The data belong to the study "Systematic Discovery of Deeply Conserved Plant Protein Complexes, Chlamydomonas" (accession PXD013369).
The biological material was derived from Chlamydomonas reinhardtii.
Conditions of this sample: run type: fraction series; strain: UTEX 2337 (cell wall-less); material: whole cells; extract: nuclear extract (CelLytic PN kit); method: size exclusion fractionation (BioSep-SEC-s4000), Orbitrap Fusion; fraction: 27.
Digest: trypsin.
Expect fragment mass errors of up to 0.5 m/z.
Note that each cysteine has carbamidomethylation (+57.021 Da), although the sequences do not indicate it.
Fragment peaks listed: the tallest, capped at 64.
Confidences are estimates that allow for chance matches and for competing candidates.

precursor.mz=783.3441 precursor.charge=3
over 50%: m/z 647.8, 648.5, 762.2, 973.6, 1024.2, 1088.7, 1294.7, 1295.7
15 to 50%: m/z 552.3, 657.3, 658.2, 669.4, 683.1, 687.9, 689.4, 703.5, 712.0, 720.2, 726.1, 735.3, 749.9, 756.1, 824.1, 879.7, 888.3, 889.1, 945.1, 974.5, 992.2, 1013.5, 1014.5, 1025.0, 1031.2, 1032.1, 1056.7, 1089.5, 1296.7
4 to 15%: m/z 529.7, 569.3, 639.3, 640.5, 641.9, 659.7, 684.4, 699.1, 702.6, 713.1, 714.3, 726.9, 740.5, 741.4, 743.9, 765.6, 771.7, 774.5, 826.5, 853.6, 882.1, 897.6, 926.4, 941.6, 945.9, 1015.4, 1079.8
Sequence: TAETGLEAEKMEGGMEDM(+15.99)M(+15.99)KK
P(correct): 55%
Competing matches: TAETGLEAEKMEGGM(+15.99)EDM(+15.99)MKK - 15%; TAETGLEAEKMEGGM(+15.99)EDMM(+15.99)KK - 15%; TAETGLEAEKM(+15.99)EGGM(+15.99)EDMMKK - 5%
Neutral mass: 2347.010 Da
Annotated peaks under the best match:
569.3: y4
659.7: y11^2
726.1: y19^3
749.9: y20^3
824.1: y14^2 or b16-18^2
888.3: y15^2
926.4: y7-18
945.1: y16^2
973.6: y17^2
1024.2: y18^2
1088.7: y19^2